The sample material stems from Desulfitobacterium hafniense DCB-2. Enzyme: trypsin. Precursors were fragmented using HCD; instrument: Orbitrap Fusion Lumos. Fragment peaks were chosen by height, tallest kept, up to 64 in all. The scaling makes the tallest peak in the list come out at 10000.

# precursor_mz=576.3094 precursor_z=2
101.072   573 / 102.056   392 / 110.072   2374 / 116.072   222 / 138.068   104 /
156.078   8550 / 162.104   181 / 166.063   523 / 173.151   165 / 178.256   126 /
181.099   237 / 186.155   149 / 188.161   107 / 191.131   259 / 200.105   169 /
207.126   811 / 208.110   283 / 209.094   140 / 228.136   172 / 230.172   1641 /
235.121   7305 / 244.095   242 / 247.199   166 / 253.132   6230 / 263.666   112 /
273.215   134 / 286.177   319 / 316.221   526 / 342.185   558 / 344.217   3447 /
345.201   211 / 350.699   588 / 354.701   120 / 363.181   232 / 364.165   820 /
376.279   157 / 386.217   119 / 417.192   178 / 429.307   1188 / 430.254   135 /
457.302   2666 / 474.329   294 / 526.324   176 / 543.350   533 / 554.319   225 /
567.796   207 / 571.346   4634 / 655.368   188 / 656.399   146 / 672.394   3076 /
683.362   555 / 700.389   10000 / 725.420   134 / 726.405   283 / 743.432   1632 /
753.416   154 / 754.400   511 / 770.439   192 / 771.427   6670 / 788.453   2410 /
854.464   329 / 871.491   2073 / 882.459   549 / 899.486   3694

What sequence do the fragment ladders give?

The precursor at m/z 576.3094, charge 2+, has a neutral mass of 1150.604 Da.

b series, read from the N-terminus, starting from a proton (1.007):
b1 344.217: +343.210 = N with the terminal +229.16
b2 457.302: +113.085 = L/I
b3 571.346: +114.044 = N
b4 700.389: +129.043 = E
b5 771.427: +71.038 = A
b6 899.486: +128.059 = Q
From the last b ion to the whole peptide (MH+ - H2O): 234.11 = a gap (could be A + Y, or F + S, or H + P, in either order)

Reading, N- to C-terminus: (tmt)-NLNEAQ<234.11> (unresolved stretches are given as masses). Leu and Ile weigh the same, so both are written L.

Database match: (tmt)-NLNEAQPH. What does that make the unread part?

- PH: calculated 234.112, observed 234.11
Calculated mass 1150.593 Da; observed 1150.604 Da.

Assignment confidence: 99%
Ion assignments:
mz,ion
101.072,imm(Q)
102.056,imm(E)
110.072,imm(H)
138.068,y1-H2O
156.078,y1
200.105,int(AQ)
228.136,int(LN)
230.172,tag ion
235.121,y2-H2O
244.095,int(NE)
253.132,y2
316.221,a1
344.217,b1
363.181,y3-H2O
364.165,y3-NH3
429.307,a2
457.302,b2
543.350,a3
554.319,b3-NH3
567.796,p-NH3^2+
571.346,b3
672.394,a4
683.362,b4-NH3
700.389,b4
743.432,a5
753.416,b5-H2O
754.400,b5-NH3
771.427,b5
871.491,a6
882.459,b6-NH3
899.486,b6